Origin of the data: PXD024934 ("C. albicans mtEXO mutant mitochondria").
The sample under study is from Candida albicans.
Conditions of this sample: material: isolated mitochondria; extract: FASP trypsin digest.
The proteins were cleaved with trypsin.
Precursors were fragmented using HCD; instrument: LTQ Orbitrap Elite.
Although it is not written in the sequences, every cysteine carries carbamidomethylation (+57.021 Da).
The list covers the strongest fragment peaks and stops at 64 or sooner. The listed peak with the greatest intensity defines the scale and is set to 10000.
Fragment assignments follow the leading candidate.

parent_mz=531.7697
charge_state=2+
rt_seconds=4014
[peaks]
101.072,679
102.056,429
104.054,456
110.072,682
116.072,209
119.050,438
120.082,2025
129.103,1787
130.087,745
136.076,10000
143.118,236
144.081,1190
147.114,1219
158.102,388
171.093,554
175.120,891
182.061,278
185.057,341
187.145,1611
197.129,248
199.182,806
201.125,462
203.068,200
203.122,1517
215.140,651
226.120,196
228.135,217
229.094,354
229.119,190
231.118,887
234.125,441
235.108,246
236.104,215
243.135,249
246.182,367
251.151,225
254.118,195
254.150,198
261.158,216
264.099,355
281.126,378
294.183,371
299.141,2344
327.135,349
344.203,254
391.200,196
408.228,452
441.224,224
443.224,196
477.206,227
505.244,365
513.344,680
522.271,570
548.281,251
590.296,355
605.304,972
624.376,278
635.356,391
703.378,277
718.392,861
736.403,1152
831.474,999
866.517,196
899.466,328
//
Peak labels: imm. F = 120.082, y1-H2O = 129.103, y1-NH3 = 130.087, imm. Y = 136.076, y1 = 147.114, int(TL-CO) = 187.145, int(TL-H2O) = 197.129, int(TL) = 215.140, int(LN) = 228.135, int(NN) = 229.094, y2 = 294.183, a2 = 299.141, b2 = 327.135, y3-NH3 = 391.200, y3 = 408.228, int(TLNN) = 443.224, y4-NH3 = 505.244, y4 = 522.271, y5 = 635.356, y6-H2O = 718.392, y6 = 736.403, y7 = 899.466
Rank 1: YYTLNNFK [0.99]
Mods: none
Precursor mass error: +6.3 ppm
Bond coverage: 7 of 7
Neutral mass: 1061.525 Da
Residues the ladder does not order: none